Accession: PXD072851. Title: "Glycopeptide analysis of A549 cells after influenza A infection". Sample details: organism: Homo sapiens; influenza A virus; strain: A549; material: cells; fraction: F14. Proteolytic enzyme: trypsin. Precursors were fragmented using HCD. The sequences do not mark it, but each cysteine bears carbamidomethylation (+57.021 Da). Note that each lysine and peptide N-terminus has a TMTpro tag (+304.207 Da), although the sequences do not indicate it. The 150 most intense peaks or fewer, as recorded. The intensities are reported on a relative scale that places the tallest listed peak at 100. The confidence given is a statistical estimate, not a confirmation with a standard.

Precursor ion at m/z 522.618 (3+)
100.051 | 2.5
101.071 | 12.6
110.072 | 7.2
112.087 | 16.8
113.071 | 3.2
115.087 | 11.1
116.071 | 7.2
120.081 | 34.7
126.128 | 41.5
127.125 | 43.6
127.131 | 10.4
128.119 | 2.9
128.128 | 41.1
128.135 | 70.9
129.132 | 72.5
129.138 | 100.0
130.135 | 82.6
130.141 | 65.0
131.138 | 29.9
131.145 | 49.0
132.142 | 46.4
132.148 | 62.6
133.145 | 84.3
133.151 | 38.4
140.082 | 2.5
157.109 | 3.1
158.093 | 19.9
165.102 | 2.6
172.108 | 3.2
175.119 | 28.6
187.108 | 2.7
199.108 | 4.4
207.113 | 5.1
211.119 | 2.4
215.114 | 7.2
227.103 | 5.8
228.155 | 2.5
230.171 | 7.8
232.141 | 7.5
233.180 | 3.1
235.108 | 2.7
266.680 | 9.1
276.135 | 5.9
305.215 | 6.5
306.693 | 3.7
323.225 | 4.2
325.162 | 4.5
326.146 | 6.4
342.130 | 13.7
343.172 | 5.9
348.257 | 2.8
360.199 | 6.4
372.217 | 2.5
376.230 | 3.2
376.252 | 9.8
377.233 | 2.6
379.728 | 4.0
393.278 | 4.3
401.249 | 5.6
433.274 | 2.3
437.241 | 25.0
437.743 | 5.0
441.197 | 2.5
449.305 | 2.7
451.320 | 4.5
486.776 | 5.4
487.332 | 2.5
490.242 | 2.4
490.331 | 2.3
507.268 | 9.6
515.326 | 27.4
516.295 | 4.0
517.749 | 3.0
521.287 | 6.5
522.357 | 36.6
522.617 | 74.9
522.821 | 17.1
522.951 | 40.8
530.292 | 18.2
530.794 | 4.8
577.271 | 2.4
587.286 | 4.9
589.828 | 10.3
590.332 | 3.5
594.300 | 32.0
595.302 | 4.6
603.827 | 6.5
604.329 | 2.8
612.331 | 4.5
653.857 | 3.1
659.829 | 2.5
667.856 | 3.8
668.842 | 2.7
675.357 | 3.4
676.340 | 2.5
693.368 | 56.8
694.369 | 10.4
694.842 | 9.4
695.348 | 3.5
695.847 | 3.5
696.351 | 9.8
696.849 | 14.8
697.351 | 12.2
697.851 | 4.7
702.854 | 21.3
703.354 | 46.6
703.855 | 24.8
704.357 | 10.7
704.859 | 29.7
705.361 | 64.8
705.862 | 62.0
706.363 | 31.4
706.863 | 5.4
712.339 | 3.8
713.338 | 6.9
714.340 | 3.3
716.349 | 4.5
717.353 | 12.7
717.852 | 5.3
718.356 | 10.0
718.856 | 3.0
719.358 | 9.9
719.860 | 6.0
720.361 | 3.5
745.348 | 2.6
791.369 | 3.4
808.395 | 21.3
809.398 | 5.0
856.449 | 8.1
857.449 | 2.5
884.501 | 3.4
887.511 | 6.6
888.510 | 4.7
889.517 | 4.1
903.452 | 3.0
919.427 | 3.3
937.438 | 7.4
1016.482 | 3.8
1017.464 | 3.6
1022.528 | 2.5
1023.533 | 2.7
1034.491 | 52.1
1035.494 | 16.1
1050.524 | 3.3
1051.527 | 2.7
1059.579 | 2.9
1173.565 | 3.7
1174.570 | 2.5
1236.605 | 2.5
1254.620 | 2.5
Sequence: ARPEDVSFQGR
Est. probability: 99%
Molecular formula: C61[13C]7H109N19[15N]2O21
Explained intensity: 70%
Backbone bonds with an ion: 10 of 10
Protein: Nucleoprotein (NP, A0A3G2CFP0)
Protein positions: 452-462
Precursor neutral mass: 1564.832 Da
Peak identities: 101.07 -> immonium Q, 112.09 -> immonium R-NH3, 120.08 -> immonium F, 126.13 -> reporter, 127.13 -> reporter, 127.13 -> reporter, 128.13 -> reporter, 128.14 -> reporter, 129.13 -> reporter, 129.14 -> reporter, 130.14 -> reporter, 130.14 -> reporter, 131.14 -> reporter, 131.15 -> reporter, 132.14 -> reporter, 132.15 -> reporter, 133.15 -> reporter, 133.15 -> reporter, 157.11 -> y1-H2O, 158.09 -> y1-NH3, 175.12 -> y1, 187.11 -> VS internal, 199.11 -> PE-CO internal, 207.11 -> SF-CO internal, 215.11 -> y2-NH3, 227.10 -> PE internal, 232.14 -> y2, 235.11 -> SF internal, 266.68 -> b2^2, 276.14 -> FQ internal, 305.22 -> tag ion, 306.69 -> b3-NH3^2, 342.13 -> PED internal, 343.17 -> y3-NH3, 348.26 -> a1, 360.20 -> y3, 376.25 -> b1, 379.73 -> b4^2, 437.24 -> b5^2, 437.74 -> b5^2+i, 441.20 -> PEDV internal, 486.78 -> b6^2, 490.24 -> y4-NH3, 507.27 -> y4, 515.33 -> b2-NH3, 517.75 -> y9^2, 522.62 -> precursor^3, 522.95 -> precursor^3+i, 530.29 -> b7^2, 530.79 -> b7^2+i, 577.27 -> y5-NH3, 587.29 -> y10-NH3^2, 594.30 -> y5, 595.30 -> y5+i, 603.83 -> b8^2, 604.33 -> b8^2+i, 667.86 -> b9^2, 675.36 -> y6-H2O, 676.34 -> y6-NH3, 693.37 -> y6, 694.37 -> y6+i, 791.37 -> y7-NH3, 808.40 -> y7, 809.40 -> y7+i, 856.45 -> b5-NH3, 857.45 -> b5-NH3+i, 919.43 -> y8-H2O, 937.44 -> y8, 1016.48 -> y9-H2O, 1017.46 -> y9-NH3, 1034.49 -> y9, 1035.49 -> y9+i, 1059.58 -> b7, 1173.57 -> y10-NH3, 1174.57 -> y10-NH3+i